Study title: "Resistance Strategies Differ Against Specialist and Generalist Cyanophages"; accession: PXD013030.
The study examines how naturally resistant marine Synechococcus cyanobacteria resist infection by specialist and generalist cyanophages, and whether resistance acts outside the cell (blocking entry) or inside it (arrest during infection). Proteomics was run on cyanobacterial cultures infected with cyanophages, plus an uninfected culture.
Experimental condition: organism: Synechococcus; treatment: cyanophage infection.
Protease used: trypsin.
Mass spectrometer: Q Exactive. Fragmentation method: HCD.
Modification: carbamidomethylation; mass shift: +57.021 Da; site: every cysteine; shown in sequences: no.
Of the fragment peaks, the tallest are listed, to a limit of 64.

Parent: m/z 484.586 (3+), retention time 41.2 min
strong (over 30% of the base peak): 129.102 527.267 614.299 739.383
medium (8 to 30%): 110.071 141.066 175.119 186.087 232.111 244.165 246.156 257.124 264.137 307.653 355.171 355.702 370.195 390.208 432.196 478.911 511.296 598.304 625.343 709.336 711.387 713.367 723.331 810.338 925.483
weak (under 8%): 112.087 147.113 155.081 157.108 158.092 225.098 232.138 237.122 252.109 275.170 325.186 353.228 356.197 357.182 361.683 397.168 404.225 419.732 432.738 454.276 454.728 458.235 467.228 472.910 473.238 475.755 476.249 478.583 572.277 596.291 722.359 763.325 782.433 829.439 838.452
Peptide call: RPVTGNNVSHSQR
Probability: 99%
Chemical formula: C58H98N24O20
Monoisotopic mass: 1450.7389 Da
Matched intensity: 58%
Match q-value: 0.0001
Measured neutral mass: 1450.736 Da
Residues whose order the peaks leave open: R1-V3, S11-Q12
What each peak is: 110.071 H immonium; 112.087 R-NH3 immonium; 157.108 y1-H2O; 158.092 y1-NH3; 175.119 y1; 225.098 int(SH); 264.137 y4++; 307.653 y5++; 353.228 b3; 361.683 b7-NH3++; 370.195 b7++; 390.208 y3; 419.732 b8++; 454.276 b4; 454.728 b9-NH3++; 478.583 precursor-H2O+++; 478.911 precursor-NH3+++; 511.296 b5; 527.267 y4; 596.291 y5-H2O; 614.299 y5; 625.343 b6; 711.387 a7; 713.367 y6; 722.359 b7-NH3; 739.383 b7; 838.452 b8; 925.483 b9